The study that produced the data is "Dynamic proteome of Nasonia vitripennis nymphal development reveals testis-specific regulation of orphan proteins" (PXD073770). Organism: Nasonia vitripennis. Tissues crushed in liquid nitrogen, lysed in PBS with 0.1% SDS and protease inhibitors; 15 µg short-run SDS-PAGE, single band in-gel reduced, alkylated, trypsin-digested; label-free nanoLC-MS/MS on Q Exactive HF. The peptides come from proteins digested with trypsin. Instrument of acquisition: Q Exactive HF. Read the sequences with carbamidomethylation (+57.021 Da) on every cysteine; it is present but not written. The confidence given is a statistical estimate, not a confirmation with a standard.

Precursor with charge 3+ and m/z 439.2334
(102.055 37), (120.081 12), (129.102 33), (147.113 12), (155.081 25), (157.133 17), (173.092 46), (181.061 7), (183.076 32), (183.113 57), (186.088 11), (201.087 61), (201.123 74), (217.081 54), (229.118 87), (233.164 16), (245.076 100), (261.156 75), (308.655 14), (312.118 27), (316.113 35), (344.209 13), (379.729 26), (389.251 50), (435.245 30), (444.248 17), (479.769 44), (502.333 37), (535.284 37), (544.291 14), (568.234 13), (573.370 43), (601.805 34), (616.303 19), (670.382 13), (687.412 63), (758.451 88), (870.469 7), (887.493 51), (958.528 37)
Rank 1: LDEAEANALKGGK
Assignment confidence: 99%
Other contenders: n/a
Molecular formula: C55H94N16O21; Calculated mass: 1314.6779 Da; Measured neutral mass: 1314.678 Da
Peak annotations: imm. E 102.055, y1-H2O 129.102, y1 147.113, int EA-CO 173.092, int EA-H2O 183.076, int AN 186.088, int EA 201.087, a2 201.123, int DE-CO 217.081, b2 229.118, int DE 245.076, y3 261.156, int DEA 316.113, y7^2+ 344.209, y8^2+ 379.729, y4 389.251, y9-H2O^2+ 435.245, y9^2+ 444.248, y10^2+ 479.769, y5 502.333, y11-H2O^2+ 535.284, y11^2+ 544.291, y6 573.370, y12^2+ 601.805, y7-NH3 670.382, y7 687.412, y8 758.451, y9-NH3 870.469, y9 887.493, y10 958.528